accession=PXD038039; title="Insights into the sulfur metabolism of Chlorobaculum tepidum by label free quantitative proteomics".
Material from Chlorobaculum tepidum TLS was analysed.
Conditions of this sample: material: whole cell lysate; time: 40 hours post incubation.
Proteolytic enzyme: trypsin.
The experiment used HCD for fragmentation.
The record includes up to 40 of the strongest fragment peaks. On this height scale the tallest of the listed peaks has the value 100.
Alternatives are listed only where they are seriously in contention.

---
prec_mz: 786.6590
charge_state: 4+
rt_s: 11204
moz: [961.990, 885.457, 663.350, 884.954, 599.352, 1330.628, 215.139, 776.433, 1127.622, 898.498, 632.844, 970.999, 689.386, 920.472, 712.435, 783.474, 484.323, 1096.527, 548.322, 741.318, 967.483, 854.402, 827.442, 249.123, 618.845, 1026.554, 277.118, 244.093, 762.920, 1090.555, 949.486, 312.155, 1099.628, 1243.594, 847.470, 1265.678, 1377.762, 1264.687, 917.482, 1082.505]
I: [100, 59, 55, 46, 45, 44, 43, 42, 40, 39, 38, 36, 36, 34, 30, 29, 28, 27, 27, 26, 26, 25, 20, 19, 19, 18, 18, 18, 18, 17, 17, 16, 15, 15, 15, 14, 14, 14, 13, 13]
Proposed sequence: FESGIIRNPIHLFEDATIQDAIDLM[Oxidation]IR (0.99)
Modified residues: oxidation on M25
Molecular formula: C140H223N37O43S
Calculated mass: 3142.6121 Da
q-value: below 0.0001
Measured neutral mass: 3142.607 Da
Order not shown by the fragments: F1-E2, S3-N8, P9-I10, Q19-D20, L24-R27
Labelled peaks: 215.139 (int. TI) | 244.093 (int. QD) | 249.123 (a(2)) | 277.118 (b(2)) | 484.323 (y(4)-CH4SO) | 548.322 (y(4)) | 599.352 (y(5)-CH4SO) | 632.844 (b(11)^2) | 663.350 (y(5)) | 689.386 (b(12)^2) | 712.435 (y(6)-CH4SO) | 762.920 (b(13)^2) | 776.433 (y(6)) | 783.474 (y(7)-CH4SO) | 827.442 (b(14)^2) | 847.470 (y(7)) | 884.954 (b(15)^2) | 885.457 (b(15)^2+i) | 898.498 (y(8)-CH4SO) | 917.482 (b(8)) | 920.472 (b(16)^2) | 961.990 (b(17)-H2O^2) | 970.999 (b(17)^2) | 1026.554 (y(9)-CH4SO) | 1090.555 (y(9)) | 1099.628 (a(10)) | 1127.622 (b(10)) | 1264.687 (b(11)) | 1377.762 (b(12))